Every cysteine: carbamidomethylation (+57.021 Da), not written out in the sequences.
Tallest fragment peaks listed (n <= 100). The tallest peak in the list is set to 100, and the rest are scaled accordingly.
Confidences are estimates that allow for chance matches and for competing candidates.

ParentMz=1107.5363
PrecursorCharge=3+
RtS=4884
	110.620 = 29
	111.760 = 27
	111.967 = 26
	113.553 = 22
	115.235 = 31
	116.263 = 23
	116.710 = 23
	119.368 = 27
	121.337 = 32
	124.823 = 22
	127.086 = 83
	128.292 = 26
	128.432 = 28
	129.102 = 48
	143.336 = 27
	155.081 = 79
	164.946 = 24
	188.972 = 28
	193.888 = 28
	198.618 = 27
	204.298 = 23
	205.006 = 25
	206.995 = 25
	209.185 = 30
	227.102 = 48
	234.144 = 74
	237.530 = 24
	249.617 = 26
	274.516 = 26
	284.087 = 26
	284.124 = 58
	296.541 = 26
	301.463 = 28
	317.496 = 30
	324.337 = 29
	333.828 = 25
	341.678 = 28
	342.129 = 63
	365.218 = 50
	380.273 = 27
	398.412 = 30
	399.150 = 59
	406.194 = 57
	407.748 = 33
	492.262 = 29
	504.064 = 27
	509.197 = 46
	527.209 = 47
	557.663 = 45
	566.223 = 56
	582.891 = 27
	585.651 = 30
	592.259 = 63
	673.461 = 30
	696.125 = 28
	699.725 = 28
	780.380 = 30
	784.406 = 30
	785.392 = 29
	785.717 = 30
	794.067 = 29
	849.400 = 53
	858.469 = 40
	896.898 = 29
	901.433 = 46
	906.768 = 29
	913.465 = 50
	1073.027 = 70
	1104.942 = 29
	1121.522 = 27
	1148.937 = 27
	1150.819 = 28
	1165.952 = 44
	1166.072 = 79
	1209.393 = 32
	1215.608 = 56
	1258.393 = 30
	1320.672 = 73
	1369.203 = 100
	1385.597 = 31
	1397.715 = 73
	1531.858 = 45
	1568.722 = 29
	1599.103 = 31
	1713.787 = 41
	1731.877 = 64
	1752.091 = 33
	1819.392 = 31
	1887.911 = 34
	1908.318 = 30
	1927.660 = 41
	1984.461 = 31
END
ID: GPEDQGPPLVWTEIAPIRPESSDSGLGEGDSK (prob. 90%)
Modifications: none
Calculated monoisotopic mass: 3319.5844 Da
Cleavages seen: 14 of 31
Protein match: T-box transcription factor TBX21 (TBX21, Q9UL17)
Position in protein: 467-498
Taxon: Homo sapiens
Precursor neutral mass: 3319.587 Da
Marked peaks: y2 at 234.14, y4 at 406.19, y6 at 592.26, y9 at 849.40, y18^2 at 901.43, y21^2 at 1073.03, y22^2 at 1166.07, y23^2 at 1215.61, y25^2 at 1320.67, y26^2 at 1369.20, y27^2 at 1397.72, b2 at 155.08, b3 at 284.12, b4 at 399.15, b5 at 527.21, y1-H2O at 129.10, y17-NH3 at 1713.79, b5-H2O at 509.20, b6-H2O at 566.22, a2 at 127.09, int. PED at 342.13, int. GPPL at 365.22

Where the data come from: Sample: Homo sapiens. Sample conditions: clinical group: histologically normal; time: adult; material: CD8+ T cells; extract: SDS-PAGE gel protein fractionation; method: gel fractionation, LTQ Orbitrap Elite; fraction: 12. Enzyme: trypsin. Dissociation method: HCD.